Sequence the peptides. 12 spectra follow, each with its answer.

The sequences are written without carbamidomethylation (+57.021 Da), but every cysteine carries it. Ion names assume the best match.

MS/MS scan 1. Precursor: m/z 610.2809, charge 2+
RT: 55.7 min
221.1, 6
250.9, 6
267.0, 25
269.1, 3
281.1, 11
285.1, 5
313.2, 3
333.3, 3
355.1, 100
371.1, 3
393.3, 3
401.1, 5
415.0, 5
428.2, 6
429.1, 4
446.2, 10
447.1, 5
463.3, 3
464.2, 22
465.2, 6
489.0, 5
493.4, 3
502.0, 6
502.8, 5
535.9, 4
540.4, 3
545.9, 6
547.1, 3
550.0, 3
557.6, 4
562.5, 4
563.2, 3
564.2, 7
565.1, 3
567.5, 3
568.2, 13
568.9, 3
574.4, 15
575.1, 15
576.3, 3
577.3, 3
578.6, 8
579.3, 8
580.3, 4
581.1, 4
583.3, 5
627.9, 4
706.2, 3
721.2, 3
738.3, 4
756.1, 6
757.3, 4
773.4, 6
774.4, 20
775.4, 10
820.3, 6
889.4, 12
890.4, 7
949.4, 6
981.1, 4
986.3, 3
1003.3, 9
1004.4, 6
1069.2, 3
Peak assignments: 464.2: y4, 774.4: y6, 889.4: y7, 1003.3: y8, 313.2: b3-H2O, 738.3: b6-H2O, 581.1: a5, 446.2: b4 or y4-H2O, 465.2: y4 iso1, 775.4: y6 iso1, 890.4: y7 iso1, 1004.4: y8 iso1
Match: DTNDYFNQAK(+4)
Reliability: 99%
Matched intensity: 23%
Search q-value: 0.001
Species: Homo sapiens

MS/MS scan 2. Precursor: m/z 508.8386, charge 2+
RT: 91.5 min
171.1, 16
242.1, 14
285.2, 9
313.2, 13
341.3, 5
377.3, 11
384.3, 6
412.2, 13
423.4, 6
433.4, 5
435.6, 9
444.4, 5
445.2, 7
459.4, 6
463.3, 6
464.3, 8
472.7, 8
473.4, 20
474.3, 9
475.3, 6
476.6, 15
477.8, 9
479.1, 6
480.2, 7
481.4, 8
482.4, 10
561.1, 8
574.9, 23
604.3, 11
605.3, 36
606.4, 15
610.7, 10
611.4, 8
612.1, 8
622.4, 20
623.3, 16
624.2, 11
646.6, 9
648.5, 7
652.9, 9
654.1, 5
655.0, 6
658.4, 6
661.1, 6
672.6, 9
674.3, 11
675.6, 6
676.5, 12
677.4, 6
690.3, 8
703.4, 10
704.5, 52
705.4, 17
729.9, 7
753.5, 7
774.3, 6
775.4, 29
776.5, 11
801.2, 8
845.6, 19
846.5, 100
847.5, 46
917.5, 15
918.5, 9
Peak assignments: 377.3: y3, 605.3: y5, 704.5: y6, 775.4: y7, 846.5: y8, 917.5: y9, 459.4: y9(2+), 171.1: b2, 242.1: b3, 313.2: b4, 412.2: b5, 753.5: b8, 285.2: a4, 606.4: y5 iso1, 705.4: y6 iso1, 776.5: y7 iso1, 847.5: y8 iso1, 918.5: y9 iso1
Match: VAAAVDLIIK(+4)
Reliability: 99%
Matched intensity: 50%
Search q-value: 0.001
Species: Homo sapiens

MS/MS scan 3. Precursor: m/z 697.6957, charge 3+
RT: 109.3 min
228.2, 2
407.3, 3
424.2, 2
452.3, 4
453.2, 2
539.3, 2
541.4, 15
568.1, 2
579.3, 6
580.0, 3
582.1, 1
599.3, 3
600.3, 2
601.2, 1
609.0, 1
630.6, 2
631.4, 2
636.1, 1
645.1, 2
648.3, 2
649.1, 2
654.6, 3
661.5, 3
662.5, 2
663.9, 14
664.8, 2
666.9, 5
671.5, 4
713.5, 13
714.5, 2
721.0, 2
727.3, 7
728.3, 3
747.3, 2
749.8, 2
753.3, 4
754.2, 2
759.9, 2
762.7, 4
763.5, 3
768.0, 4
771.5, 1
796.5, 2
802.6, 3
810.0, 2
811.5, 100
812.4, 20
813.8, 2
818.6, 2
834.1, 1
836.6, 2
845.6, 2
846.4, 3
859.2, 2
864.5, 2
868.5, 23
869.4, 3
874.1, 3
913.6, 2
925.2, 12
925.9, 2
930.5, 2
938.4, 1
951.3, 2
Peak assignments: 727.3: y6, 951.3: y8, 599.3: y10(2+), 663.9: y11(2+), 713.5: y12(2+), 811.5: y14(2+), 541.4: y14(3+), 868.5: y15(2+), 925.2: y16(2+), 846.4: y7-H2O, 452.3: b4-H2O, 648.3: b6-H2O, 453.2: b4-H2O iso1, 728.3: y6 iso1
Match: ELLNPVVEFVSHPSTTCR(+6)
Reliability: 99%
Matched intensity: 60%
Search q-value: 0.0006
Species: Homo sapiens

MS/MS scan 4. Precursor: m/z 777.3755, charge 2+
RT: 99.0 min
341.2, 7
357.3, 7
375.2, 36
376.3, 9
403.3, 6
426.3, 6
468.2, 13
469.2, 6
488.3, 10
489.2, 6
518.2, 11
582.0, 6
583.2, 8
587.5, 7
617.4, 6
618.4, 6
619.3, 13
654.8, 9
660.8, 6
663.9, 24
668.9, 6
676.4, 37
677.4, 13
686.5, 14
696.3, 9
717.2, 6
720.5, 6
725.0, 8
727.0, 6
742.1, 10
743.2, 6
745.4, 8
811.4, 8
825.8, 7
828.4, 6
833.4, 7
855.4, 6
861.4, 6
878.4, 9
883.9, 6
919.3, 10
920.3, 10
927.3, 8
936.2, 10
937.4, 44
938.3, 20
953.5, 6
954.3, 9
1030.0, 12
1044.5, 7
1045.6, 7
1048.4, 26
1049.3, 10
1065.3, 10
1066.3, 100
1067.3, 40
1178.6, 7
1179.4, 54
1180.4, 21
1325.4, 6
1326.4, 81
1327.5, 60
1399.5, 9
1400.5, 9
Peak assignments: 403.3: y3, 518.2: y4, 619.3: y5, 676.4: y6, 937.4: y8, 1066.3: y9, 1179.4: y10, 1326.4: y11, 663.9: y11(2+), 720.5: y12(2+), 375.2: b3, 488.3: b4, 617.4: b5, 878.4: b7, 1399.5: b12, 920.3: y8-NH3, 1048.4: y9-H2O, 654.8: y11-H2O(2+), 357.3: b3-H2O, 861.4: b7-NH3, 376.3: b3 iso1, 677.4: y6 iso1, 938.3: y8 iso1, 1049.3: y9-H2O iso1, 1067.3: y9 iso1, 1180.4: y10 iso1, 1327.5: y11 iso1, 1400.5: b12 iso1
Match: NIFIECTGTDFTK(+8)
Reliability: 99%
Matched intensity: 72%
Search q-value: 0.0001
Species: Homo sapiens

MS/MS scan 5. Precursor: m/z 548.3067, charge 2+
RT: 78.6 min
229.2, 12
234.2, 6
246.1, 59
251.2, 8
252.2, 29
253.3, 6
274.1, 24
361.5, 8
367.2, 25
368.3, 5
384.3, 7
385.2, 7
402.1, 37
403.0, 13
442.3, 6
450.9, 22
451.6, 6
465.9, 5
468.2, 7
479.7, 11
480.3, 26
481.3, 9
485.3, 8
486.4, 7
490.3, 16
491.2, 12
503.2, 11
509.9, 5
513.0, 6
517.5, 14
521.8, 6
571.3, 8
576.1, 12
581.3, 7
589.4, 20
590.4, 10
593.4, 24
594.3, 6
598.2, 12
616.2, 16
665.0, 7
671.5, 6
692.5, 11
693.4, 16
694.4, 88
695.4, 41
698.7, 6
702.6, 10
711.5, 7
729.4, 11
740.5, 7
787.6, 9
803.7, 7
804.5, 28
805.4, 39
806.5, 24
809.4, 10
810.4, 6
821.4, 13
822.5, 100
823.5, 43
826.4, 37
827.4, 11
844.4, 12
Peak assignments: 252.2: y2, 367.2: y3, 480.3: y4, 593.4: y5, 694.4: y6, 822.5: y7, 274.1: b2, 402.1: b3, 503.2: b4, 616.2: b5, 729.4: b6, 844.4: b7, 234.2: y2-H2O, 804.5: y7-H2O, 805.4: y7-NH3, 485.3: b4-H2O, 598.2: b5-H2O, 711.5: b6-H2O, 826.4: b7-H2O, 246.1: a2, 368.3: y3 iso1, 403.0: b3 iso1, 481.3: y4 iso1, 594.3: y5 iso1, 695.4: y6 iso1, 806.5: y7-NH3 iso1, 823.5: y7 iso1, 827.4: b7-H2O iso1
Match: CLQTLLDTK(+4)
Reliability: 99%
Matched intensity: 69%
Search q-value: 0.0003
Species: Homo sapiens

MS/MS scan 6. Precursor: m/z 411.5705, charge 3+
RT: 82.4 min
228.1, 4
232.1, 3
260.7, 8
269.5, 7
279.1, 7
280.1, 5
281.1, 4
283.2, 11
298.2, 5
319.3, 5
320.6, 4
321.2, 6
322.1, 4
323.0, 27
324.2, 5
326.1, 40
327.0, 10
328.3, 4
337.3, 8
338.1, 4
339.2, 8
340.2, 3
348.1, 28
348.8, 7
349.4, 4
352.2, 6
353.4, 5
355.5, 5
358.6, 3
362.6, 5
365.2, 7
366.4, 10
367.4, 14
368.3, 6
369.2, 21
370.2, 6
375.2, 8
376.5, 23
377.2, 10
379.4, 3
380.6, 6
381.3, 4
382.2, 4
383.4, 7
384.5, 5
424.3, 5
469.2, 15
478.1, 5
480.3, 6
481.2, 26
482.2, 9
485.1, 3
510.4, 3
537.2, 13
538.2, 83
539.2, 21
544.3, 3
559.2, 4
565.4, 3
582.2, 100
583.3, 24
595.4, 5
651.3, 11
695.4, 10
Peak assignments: 337.3: y3, 424.3: y4, 481.2: y5, 538.2: y6, 651.3: y7, 326.1: y7(2+), 469.2: b4, 582.2: b5, 695.4: b6, 348.1: b6(2+), 260.7: y6-H2O(2+), 482.2: y5 iso1, 539.2: y6 iso1, 583.3: b5 iso1
Match: HLFAILGGSEGK(+4)
Reliability: 99%
Matched intensity: 53%
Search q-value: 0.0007
Species: Homo sapiens

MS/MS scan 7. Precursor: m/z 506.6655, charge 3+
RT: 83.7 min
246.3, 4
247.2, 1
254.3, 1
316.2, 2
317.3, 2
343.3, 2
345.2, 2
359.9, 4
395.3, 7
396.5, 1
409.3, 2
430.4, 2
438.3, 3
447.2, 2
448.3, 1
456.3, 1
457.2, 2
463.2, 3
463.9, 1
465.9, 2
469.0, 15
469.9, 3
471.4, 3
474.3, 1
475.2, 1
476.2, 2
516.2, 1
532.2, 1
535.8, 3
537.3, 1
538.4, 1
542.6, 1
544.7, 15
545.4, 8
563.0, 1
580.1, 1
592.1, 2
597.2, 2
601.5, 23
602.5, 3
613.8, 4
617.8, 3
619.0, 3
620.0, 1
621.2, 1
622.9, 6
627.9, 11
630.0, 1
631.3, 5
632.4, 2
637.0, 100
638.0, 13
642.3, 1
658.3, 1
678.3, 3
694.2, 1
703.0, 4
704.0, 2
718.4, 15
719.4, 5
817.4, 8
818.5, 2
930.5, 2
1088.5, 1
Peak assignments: 395.3: y3, 631.3: y5, 316.2: y5(2+), 718.4: y6, 359.9: y6(2+), 817.4: y7, 409.3: y7(2+), 465.9: y8(2+), 544.7: y10(2+), 601.5: y11(2+), 637.0: y12(2+), 703.0: y13(2+), 469.0: y13(3+), 246.3: b2, 535.8: y10-H2O(2+), 627.9: y12-H2O(2+), 396.5: y3 iso1, 632.4: y5 iso1, 719.4: y6 iso1, 818.5: y7 iso1
Match: LK(+4)ALGTLVSHVTLR(+6)
Reliability: 99%
Matched intensity: 70%
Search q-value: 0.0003
Species: Homo sapiens

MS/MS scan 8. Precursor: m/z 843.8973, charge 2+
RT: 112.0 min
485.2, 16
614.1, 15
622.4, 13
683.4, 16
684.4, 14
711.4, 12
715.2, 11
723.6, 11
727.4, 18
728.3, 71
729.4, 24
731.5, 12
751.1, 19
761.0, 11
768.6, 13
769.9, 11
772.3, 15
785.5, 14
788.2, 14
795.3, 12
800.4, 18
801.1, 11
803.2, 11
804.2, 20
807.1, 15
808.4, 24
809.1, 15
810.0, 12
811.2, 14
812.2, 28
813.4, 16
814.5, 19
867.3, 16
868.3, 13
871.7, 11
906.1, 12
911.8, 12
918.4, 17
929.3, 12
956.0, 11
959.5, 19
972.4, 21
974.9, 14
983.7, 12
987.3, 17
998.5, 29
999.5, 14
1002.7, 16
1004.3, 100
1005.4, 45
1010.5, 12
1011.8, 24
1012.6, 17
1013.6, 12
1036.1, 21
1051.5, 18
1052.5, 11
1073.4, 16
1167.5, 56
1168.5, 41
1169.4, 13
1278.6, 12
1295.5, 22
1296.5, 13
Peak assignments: 485.2: y4, 728.3: y6, 1004.3: y8, 1167.5: y9, 1295.5: y10, 683.4: b5, 959.5: b7, 1278.6: y10-NH3, 729.4: y6 iso1, 1005.4: y8 iso1, 1168.5: y9 iso1, 1296.5: y10 iso1
Match: MFLQYYLNEQGDR(+10)
Reliability: 99%
Matched intensity: 36%
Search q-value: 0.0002
Species: Homo sapiens

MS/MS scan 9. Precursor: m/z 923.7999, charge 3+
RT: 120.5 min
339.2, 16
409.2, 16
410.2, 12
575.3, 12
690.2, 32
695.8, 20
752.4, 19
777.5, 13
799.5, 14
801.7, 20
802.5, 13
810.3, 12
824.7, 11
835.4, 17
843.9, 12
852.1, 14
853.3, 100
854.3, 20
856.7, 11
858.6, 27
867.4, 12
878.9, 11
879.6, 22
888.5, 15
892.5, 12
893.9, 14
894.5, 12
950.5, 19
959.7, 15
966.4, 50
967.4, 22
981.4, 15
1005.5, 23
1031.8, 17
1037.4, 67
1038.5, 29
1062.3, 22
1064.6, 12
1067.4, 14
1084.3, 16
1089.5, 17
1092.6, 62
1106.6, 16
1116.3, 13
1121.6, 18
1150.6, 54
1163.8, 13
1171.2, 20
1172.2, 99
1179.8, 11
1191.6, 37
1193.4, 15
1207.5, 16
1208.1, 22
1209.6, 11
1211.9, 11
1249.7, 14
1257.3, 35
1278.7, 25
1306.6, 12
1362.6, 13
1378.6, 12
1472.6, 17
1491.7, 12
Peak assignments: 575.3: y4, 690.2: y5, 853.3: y6, 966.4: y7, 1037.4: y8, 1150.6: y9, 1249.7: y10, 1362.6: y11, 1491.7: y12, 1172.2: y20(2+), 1208.1: y21(2+), 1257.3: y22(2+), 1278.7: b12, 810.3: b15(2+), 867.4: b16(2+), 1179.8: b21(2+), 835.4: y6-H2O, 409.2: b4-H2O, 1067.4: b10-H2O, 854.3: y6 iso1, 967.4: y7 iso1, 1038.5: y8 iso1
Match: QQVAPTDDETGK(+8)ELVLALYDYQEK(+8)
Reliability: 99%
Matched intensity: 49%
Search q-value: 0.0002
Species: Homo sapiens

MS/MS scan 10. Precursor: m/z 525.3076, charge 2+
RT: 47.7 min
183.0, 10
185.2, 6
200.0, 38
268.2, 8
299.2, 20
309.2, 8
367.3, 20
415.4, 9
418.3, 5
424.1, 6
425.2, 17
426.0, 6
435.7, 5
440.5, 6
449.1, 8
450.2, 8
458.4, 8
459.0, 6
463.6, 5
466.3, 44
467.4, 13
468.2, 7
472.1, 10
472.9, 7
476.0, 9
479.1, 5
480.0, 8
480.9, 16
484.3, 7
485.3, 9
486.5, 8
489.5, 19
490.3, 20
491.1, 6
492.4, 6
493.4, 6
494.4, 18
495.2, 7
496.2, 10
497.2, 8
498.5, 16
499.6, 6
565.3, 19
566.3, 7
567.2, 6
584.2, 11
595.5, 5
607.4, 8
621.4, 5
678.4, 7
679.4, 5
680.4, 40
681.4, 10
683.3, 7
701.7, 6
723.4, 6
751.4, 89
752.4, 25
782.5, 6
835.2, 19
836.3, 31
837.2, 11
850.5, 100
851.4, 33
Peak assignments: 268.2: y2, 367.3: y3, 466.3: y4, 565.3: y5, 680.4: y6, 751.4: y7, 850.5: y8, 200.0: b2, 299.2: b3, 485.3: b5, 584.2: b6, 683.3: b7, 782.5: b8, 183.0: b2-NH3, 467.4: y4 iso1, 681.4: y6 iso1, 752.4: y7 iso1, 851.4: y8 iso1
Match: AQVADVVVSR(+6)
Reliability: 99%
Matched intensity: 55%
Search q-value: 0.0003
Species: Homo sapiens

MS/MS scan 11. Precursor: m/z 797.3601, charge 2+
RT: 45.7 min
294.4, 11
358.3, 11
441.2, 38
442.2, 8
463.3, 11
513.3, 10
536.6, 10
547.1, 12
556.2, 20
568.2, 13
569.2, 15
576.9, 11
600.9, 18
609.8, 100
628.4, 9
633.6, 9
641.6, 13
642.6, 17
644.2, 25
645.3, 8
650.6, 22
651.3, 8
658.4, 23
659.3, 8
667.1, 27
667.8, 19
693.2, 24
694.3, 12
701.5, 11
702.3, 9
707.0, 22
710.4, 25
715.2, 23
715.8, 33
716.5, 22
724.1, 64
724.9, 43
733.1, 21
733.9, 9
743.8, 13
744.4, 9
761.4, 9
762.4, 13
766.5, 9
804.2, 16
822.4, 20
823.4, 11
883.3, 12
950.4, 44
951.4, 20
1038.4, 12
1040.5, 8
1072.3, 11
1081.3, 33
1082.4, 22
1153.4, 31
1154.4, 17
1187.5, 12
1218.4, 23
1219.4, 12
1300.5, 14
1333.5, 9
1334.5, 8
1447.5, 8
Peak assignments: 441.2: y3, 556.2: y4, 693.2: y5, 822.4: y6, 950.4: y7, 1081.3: y8, 1218.4: y9, 609.8: y9(2+), 1333.5: y10, 715.8: y11(2+), 513.3: b4, 644.2: b5, 1038.4: b8, 1153.4: b9, 1300.5: b10, 1447.5: b11, 724.1: b11(2+), 804.2: y6-H2O, 883.3: b7-H2O, 442.2: y3 iso1, 645.3: b5 iso1, 694.3: y5 iso1, 823.4: y6 iso1, 951.4: y7 iso1, 1082.4: y8 iso1, 1154.4: b9 iso1, 1219.4: y9 iso1, 1334.5: y10 iso1
Match: YPDHMKQ(deam)HDFFK
Reliability: 98%
Matched intensity: 55%
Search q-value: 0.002
Species: Aequorea victoria

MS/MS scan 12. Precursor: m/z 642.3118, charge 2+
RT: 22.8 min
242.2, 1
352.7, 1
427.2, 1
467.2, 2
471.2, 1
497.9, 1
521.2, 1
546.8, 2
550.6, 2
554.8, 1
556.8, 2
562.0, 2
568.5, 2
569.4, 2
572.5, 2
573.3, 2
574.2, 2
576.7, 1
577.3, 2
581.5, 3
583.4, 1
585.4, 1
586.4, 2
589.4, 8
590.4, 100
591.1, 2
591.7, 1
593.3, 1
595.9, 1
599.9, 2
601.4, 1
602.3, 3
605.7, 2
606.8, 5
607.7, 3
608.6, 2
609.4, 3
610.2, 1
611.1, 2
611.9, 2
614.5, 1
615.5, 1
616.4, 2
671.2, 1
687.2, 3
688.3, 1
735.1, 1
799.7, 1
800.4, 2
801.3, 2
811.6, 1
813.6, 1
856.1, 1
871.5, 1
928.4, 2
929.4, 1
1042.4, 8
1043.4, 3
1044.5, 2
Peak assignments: 687.2: y5, 800.4: y6, 1042.4: y9, 467.2: b5-NH3, 688.3: y5 iso1, 1043.4: y9 iso1
Match: IQNGALNCEEK(+8)
Reliability: 90%
Matched intensity: 10%
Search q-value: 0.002
Species: Homo sapiens

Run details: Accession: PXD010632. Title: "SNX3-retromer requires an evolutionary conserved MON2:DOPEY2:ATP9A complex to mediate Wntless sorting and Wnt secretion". Material from Homo sapiens was analysed. The sample: strain: RPE-1; material: cell lysate; extract: GFP nanotrap immunoprecipitation; silac channels: GFP (light), GFP-SNX3 (medium), GFP-SNX12 (heavy). Digestion protease: trypsin. For these measurements the instrument was LTQ Orbitrap Velos and fragmentation was done by CID. Fragment masses are of low resolution, good to about 0.5 m/z.